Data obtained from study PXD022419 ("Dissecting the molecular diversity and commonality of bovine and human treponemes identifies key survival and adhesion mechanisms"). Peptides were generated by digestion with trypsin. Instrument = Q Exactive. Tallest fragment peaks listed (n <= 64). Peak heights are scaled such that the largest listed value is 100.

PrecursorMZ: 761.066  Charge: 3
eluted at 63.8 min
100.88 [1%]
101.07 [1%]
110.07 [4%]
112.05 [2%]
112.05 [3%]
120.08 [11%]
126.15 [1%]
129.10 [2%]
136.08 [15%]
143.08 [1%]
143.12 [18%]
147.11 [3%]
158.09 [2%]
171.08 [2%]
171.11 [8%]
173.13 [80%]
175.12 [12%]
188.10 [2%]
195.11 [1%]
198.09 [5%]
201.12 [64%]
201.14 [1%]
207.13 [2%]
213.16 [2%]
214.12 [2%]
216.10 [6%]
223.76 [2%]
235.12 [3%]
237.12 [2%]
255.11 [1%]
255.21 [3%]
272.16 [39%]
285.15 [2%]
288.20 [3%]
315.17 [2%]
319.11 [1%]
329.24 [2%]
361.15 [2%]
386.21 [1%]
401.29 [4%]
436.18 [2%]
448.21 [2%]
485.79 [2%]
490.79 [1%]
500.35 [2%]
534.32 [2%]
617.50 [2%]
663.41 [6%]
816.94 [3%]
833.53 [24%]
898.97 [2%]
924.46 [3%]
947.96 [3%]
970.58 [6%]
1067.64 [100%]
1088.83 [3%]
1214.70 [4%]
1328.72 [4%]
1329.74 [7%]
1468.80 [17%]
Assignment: SIAVNTYGM(+15.99)NFPHGLYVLIR
Posterior probability: 0.50
Lower-ranked matches: SIAVNTYGM(+15.99)NFPHGLYVLLR (0.50)
The sequence fits with Ile and with Leu.
Peak labels for the first candidate: 110.07 [Imm-H], 120.08 [Imm-F], 136.08 [Imm-Y], 143.12 [int(AV-CO)], 158.09 [y1-NH3], 171.11 [int(AV)], 173.13 [a2], 175.12 [y1], 188.10 [int(NT-CO)], 198.09 [int(NT-H2O)], 201.12 [b2], 207.13 [int(PH-CO)], 213.16 [int(VL)], 214.12 [int(VN)], 216.10 [int(NT)], 235.12 [int(PH)], 272.16 [b3], 285.15 [int(AVN)], 288.20 [y2], 315.17 [int(VNT)], 319.11 [int(GM(+15.99)N)], 386.21 [int(AVNT)], 401.29 [y3], 436.18 [int(NTYG)], 485.79 [y8^2], 500.35 [y4], 534.32 [y9^2], 663.41 [y5], 833.53 [y7], 898.97 [y15^2], 970.58 [y8], 1067.64 [y9], 1214.70 [y10], 1468.80 [y13-CH4SO]